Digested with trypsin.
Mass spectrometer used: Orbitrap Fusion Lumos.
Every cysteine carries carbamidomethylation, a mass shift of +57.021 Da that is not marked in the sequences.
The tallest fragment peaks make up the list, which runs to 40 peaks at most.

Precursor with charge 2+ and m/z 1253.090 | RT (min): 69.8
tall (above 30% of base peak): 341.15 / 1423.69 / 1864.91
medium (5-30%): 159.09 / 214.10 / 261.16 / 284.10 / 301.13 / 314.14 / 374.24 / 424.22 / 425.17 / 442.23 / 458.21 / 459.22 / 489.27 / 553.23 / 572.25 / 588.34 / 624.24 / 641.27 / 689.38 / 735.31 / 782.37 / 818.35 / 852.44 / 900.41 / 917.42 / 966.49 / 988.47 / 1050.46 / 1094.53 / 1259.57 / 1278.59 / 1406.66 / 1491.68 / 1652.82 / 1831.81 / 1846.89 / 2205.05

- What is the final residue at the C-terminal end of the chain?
  Lysine [K].

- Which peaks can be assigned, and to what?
  261.16	y2
284.10	b2-NH3
301.13	b2
314.14	int PDT
341.15	int PDQ
374.24	y3
442.23	int PDTK
458.21	int PTMQ
489.27	y4
553.23	int PDQPD
572.25	int PTMQN
588.34	y5
624.24	b5-NH3
641.27	b5
689.38	y6
735.31	int PTMQNY
852.44	y7
966.49	y8
988.47	y17-NH3++
1406.66	y12-NH3
1423.69	y12
1652.82	y14
1846.89	y16-H2O
1864.91	y16
2205.05	y19

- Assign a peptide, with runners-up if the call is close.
  WNPDQPDTKPTMQNYTVDLNK (very high)